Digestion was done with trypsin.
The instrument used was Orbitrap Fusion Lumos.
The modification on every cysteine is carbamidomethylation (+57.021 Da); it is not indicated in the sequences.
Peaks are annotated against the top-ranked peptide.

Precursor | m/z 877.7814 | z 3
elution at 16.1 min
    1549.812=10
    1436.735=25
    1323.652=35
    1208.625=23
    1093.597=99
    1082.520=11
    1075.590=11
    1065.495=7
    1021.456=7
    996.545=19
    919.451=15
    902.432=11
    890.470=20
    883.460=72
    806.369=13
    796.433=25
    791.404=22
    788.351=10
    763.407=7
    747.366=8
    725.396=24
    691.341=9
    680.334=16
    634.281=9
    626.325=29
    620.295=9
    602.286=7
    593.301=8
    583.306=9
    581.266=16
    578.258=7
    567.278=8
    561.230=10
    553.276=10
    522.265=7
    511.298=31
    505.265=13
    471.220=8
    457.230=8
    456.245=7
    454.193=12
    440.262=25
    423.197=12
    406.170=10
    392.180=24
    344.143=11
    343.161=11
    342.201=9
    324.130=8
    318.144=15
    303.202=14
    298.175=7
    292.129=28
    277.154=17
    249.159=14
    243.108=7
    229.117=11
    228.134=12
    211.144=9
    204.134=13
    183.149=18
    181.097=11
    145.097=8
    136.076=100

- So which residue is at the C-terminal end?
  That is lysine (K).

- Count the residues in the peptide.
  Its length is 24 residues.

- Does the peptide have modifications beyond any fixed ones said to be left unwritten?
  Modifications to report: none.

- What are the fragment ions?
  immonium Y 136.076, a2 145.097, int PL-CO 183.149, y2 204.134, int PL 211.144, int NL 228.134, int LD 229.117, int QN 243.108, int IY-CO 249.159, int IY 277.154, int YQ 292.129, int PLS 298.175, y3 303.202, b3-H2O 318.144, int DAH 324.130, int LDI 342.201, int NLD 343.161, int LDD 344.143, int DIY 392.180, int YQN 406.170, int VDAH 423.197, y4 440.262, int NLDI 456.245, int LLDD 457.230, int QNLD 471.220, int LDIY 505.265, y5 511.298, b5-NH3 561.230, b5 578.258, int PLSAVD 583.306, y6 626.325, b6 691.341, y7 725.396, b7-H2O 788.351, y8 796.433, b7 806.369, y9 883.460, b8-NH3 902.432, b8 919.451, y10 996.545, b9-NH3 1065.495, y11-H2O 1075.590, b9 1082.520, y11 1093.597, y12 1208.625, y13 1323.652, y14 1436.735, y15 1549.812

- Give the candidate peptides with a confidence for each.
  #1 ATYQNLDIYLLDDPLSAVDAHVGK (confidence 99%)

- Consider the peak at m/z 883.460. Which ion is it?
  The peak at m/z 883.460 belongs to y9, i.e. the last 9 residues (SAVDAHVGK), charge 1+.